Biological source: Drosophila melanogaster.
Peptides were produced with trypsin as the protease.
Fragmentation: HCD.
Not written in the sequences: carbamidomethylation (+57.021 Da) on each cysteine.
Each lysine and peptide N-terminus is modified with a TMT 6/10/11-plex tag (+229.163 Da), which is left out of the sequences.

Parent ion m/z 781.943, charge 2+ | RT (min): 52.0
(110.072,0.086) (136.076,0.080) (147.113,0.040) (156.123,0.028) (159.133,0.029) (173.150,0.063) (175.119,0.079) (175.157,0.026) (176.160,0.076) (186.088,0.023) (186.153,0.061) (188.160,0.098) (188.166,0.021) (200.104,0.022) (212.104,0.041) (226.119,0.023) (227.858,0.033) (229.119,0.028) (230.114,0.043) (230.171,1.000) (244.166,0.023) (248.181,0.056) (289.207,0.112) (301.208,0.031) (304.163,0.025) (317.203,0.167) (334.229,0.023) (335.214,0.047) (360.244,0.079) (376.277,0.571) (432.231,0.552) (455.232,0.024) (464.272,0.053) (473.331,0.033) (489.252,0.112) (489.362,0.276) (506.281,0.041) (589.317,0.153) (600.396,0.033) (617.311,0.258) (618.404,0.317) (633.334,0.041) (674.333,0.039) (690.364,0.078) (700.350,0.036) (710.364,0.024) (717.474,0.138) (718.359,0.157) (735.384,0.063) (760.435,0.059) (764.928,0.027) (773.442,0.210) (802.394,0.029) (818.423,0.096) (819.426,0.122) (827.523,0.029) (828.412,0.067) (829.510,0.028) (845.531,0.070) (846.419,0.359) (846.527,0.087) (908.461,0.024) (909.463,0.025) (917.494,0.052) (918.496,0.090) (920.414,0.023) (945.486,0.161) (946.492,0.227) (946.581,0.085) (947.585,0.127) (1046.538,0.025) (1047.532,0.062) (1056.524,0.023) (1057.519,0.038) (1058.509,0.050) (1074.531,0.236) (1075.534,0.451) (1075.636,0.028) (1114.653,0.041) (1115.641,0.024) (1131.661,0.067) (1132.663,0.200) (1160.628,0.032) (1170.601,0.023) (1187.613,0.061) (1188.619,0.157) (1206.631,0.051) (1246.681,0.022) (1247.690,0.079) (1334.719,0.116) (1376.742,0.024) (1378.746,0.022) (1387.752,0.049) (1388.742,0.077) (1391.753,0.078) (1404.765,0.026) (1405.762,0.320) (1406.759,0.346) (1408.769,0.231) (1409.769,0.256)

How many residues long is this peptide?
It has 10 residues.

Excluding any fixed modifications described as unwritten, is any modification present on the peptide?
No.

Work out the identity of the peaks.
376.277 is y1+ | 489.362 is y2+ | 618.404 is y3+ | 717.474 is y4+ | 845.531 is y5+ | 946.581 is y6+ | 1131.661 is y8+ | 1246.681 is y9+ | 317.203 is b1+ | 432.231 is b2+ | 489.252 is b3+ | 617.311 is b4+ | 718.359 is b5+ | 846.419 is b6+ | 945.486 is b7+ | 1074.531 is b8+ | 1187.613 is b9+ | 600.396 is y3-H2O+ | 827.523 is y5-H2O+ | 700.350 is b5-H2O+ | 828.412 is b6-H2O+ | 1056.524 is b8-H2O+ | 289.207 is a1+ | 589.317 is a4+ | 690.364 is a5+ | 818.423 is a6+ | 917.494 is a7+ | 1046.538 is a8+ | 230.171 is cleaved tag

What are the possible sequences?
{"SDGQTQVEIK": "very high"}

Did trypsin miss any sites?
Count: 0.

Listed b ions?
b1, b2, b3, b4, b5, b6, b7, b8 and b9.

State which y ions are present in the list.
y1, y2, y3, y4, y5, y6, y8 and y9.